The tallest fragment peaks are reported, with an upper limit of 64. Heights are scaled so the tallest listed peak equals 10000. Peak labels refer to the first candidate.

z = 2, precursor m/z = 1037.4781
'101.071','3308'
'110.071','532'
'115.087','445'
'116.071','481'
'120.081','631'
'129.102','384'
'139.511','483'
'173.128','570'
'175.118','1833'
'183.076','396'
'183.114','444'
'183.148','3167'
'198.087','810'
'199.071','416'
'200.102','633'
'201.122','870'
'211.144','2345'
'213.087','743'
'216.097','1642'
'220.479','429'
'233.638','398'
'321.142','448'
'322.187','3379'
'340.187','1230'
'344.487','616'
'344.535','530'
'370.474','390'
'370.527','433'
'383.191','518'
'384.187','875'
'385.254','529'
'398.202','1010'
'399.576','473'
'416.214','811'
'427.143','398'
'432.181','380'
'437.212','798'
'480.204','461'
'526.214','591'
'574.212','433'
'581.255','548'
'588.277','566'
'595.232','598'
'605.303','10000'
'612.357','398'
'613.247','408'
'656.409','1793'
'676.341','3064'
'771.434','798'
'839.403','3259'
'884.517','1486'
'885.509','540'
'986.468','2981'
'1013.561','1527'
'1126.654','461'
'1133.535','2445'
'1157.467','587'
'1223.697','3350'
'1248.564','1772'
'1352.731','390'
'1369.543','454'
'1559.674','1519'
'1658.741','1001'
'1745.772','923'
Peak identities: 175.118 y1 +R; 322.187 y2 +F; 437.212 y3 +D; 605.303 y5 +PA; 676.341 y6 +A; 839.403 y7 +Y; 986.468 y8 +F; 1133.535 y9 +F; 1248.564 y10 +D; 1559.674 y13 +D(-h2o)DV; 1658.741 y14 +V; 1745.772 y15 +S; 201.122 b2 +IS; 416.214 b4 +QS; 588.277 y5-17; 183.114 b2-18; 398.202 b4-18; 173.128 a2; 198.087 int SQ-18; 216.097 int SQ; 427.143 int D(-h2o)DVD; 101.071 immonium Q; 120.081 immonium F
Potential peptides:
  ISQSVD(-h2o)DVDFFYAPADFR - 45%
  ISQSVDD(-h2o)VDFFYAPADFR - 45%
From protein: CDP-diacylglycerol--serine O-phosphatidyltransferase PssA (pssA, P23830) | Residues: 20-37

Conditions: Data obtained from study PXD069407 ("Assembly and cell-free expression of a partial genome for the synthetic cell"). Sample conditions: material: cell-free expression reaction (PURE system); time: 16 h at 37 °C; extract: tryptic digest. The enzyme used for digestion was trypsin. The instrument was Q Exactive.